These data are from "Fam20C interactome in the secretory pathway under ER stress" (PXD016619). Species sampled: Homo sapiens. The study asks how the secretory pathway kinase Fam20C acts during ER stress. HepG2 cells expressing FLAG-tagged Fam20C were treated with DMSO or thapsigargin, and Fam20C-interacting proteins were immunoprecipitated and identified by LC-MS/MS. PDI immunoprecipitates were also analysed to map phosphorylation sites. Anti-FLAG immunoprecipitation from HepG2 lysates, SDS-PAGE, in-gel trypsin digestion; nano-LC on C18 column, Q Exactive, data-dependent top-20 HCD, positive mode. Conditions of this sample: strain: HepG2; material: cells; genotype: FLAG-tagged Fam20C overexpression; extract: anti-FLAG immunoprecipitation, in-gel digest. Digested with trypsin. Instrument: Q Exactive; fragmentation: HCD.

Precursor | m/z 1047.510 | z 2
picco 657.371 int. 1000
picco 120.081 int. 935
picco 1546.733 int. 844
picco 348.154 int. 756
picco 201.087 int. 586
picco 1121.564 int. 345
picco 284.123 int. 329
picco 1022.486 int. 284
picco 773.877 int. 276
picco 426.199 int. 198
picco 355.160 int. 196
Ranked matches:
  AEFLSPGEAAVDSYPNWLK (fairly high, 90%)
Elemental formula: C97H140N22O30
Calculated monoisotopic mass: 2093.0106 Da
Backbone bonds with an ion: 6 of 18
Protein: Extracellular serine/threonine protein kinase FAM20C (FAM20C, Q8IXL6)
Location: 210-228
Species: Homo sapiens
Peptide ends: one end was not made by the enzyme
Fragment assignments: 120.08 = imm F; 201.09 = b2; 284.12 = internal PGE; 348.15 = b3; 355.16 = internal PGEA; 426.20 = internal PGEAA; 657.37 = y5; 773.88 = y14 2+; 1022.49 = y8; 1121.56 = y9; 1546.73 = y14